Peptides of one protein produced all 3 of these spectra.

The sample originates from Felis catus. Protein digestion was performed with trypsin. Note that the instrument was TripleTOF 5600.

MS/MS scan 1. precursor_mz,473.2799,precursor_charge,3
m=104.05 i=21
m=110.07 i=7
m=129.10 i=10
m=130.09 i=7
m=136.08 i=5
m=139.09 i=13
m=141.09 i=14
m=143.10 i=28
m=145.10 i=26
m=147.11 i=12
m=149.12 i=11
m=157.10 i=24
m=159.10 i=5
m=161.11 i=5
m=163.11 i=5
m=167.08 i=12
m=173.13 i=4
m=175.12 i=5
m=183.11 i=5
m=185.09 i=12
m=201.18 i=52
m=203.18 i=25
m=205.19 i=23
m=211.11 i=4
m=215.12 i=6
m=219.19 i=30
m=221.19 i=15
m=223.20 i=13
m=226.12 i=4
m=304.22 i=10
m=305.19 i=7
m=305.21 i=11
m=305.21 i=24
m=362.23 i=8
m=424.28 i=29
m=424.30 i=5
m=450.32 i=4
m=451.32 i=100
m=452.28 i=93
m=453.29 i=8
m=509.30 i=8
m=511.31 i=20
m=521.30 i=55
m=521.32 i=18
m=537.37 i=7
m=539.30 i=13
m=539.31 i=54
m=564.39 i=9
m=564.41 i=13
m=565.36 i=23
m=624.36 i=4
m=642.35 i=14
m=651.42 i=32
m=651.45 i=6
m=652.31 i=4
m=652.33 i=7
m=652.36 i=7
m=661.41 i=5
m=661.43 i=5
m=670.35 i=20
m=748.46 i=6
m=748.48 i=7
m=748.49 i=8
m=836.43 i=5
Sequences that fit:
1. [iTRAQ8plex]-FSMPSLK[iTRAQ8plex] (prob. 0.99)
Marked peaks: 104.05 imm M, 157.10 internal PS-CO, 167.08 internal PS-H2O, 185.09 internal PS, 305.21 tag ion, 424.28 a1, 451.32 y1, 452.28 b1, 511.31 a2, 521.30 b2-H2O, 539.31 b2, 564.41 y2, 642.35 a3, 651.42 y3, 652.33 b3-H2O, 670.35 b3, 748.49 y4, 836.43 b5-H2O

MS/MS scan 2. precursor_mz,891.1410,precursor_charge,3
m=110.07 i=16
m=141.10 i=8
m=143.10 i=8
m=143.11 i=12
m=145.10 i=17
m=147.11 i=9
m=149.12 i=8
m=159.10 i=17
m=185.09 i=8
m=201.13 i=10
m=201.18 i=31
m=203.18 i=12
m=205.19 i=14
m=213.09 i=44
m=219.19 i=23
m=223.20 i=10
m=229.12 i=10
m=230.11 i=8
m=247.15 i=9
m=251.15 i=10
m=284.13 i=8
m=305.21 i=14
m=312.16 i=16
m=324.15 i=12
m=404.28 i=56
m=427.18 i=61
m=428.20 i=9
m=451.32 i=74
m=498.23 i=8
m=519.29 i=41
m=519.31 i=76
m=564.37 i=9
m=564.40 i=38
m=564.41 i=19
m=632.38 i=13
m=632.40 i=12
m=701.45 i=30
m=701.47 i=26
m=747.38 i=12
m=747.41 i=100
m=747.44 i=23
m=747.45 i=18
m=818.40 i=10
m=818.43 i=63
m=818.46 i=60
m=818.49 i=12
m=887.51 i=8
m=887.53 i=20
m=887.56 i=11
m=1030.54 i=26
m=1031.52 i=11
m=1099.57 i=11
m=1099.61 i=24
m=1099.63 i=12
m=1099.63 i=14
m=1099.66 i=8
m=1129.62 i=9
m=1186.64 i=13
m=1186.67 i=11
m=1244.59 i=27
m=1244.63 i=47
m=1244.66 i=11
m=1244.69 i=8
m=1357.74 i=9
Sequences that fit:
1. [iTRAQ8plex]-VDIDAPDVDIQSPDWHLK[iTRAQ8plex] (prob. 0.99)
Marked peaks: 110.07 imm H, 213.09 internal PD, 229.12 internal DI, 305.21 tag ion, 312.16 internal PDV, 404.28 b1, 427.18 internal PDVD, 451.32 y1, 519.31 b2, 564.40 y2, 632.40 b3, 701.45 y3, 747.41 b4, 818.46 b5, 887.53 y4, 1030.54 b7, 1099.63 y6, 1129.62 b8, 1186.64 y7, 1244.63 b9, 1357.74 b10

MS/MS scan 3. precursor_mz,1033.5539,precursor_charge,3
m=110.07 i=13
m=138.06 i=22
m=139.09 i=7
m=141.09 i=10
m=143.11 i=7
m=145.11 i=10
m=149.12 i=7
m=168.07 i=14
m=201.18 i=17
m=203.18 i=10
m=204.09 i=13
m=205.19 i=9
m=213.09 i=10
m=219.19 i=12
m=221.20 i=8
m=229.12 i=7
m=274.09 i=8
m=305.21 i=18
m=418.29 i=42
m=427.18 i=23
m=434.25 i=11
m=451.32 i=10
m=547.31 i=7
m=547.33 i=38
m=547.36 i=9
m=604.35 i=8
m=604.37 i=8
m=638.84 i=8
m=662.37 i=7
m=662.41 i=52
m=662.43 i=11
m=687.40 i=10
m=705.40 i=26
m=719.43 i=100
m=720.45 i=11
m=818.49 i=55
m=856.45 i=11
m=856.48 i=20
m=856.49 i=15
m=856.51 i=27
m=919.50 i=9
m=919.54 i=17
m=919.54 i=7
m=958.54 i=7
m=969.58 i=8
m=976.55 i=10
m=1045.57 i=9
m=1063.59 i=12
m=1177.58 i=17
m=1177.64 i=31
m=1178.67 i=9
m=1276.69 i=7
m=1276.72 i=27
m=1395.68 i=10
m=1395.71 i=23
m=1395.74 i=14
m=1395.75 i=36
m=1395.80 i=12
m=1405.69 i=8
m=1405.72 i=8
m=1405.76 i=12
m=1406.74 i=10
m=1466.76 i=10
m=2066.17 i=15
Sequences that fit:
1. [iTRAQ8plex]-IEGTITGSNVEVQAPDVDIHGPGGK[iTRAQ8plex] (prob. 0.99)
Marked peaks: 110.07 imm H, 213.09 internal PD, 305.21 tag ion, 418.29 b1, 427.18 internal PDVD, 451.32 y1, 547.33 b2, 604.37 b3, 662.41 y4, 687.40 b4-H2O, 705.40 b4, 719.43 y5, 818.49 b5, 856.49 y6, 919.54 b6, 958.54 b7-H2O, 969.58 y7, 976.55 b7, 1045.57 b8-H2O, 1063.59 b8, 1177.64 b9, 1276.69 y23^2, 1276.72 b10, 1395.75 y11, 1405.76 b11

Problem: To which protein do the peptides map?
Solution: AHNAK nucleoprotein (AHNAK, A0ABI8ARF9).